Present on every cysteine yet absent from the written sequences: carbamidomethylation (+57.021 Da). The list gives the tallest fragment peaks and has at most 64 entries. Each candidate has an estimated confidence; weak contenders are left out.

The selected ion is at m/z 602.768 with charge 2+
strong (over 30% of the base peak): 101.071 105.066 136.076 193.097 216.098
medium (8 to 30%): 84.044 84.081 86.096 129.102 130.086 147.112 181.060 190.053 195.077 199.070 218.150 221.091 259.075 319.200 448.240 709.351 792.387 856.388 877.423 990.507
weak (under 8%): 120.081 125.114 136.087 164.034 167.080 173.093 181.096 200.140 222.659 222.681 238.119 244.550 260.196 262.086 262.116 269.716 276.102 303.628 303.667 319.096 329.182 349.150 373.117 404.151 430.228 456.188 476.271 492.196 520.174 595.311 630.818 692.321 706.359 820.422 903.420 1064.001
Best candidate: GYQM[Oxidation]NFETAK
Posterior probability: 99%
Other contenders: none close
Chemical formula: C52H77N13O18S
Monoisotopic mass: 1203.5230 Da
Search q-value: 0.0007
From protein: Non-selective voltage-gated ion channel VDAC1 (VDAC1, P21796)
Location: 152-161
Precursor neutral mass: 1203.521 Da
Residues the ladder does not order: G1-Y2
Ion assignments: {"147.11": "y1", "218.15": "y2", "319.20": "y3", "448.24": "y4", "595.31": "y5", "709.35": "y6", "856.39": "y7", "221.09": "b2", "349.15": "b3", "129.10": "y1-H2O", "130.09": "y1-NH3", "200.14": "y2-H2O", "430.23": "y4-H2O", "692.32": "y6-NH3", "792.39": "y7-CH4SO", "193.10": "a2", "173.09": "TA internal", "262.09": "M[Oxidation]N internal", "276.10": "QM[Oxidation] internal", "84.04": "imm E-H2O", "84.08": "imm K-NH3", "101.07": "imm Q", "120.08": "imm F", "136.08": "imm Y"}

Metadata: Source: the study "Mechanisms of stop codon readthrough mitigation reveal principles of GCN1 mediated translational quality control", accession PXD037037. Organisms in this study: Caenorhabditis elegans and Homo sapiens. Digestion: trypsin. Acquired on Q Exactive HF with HCD.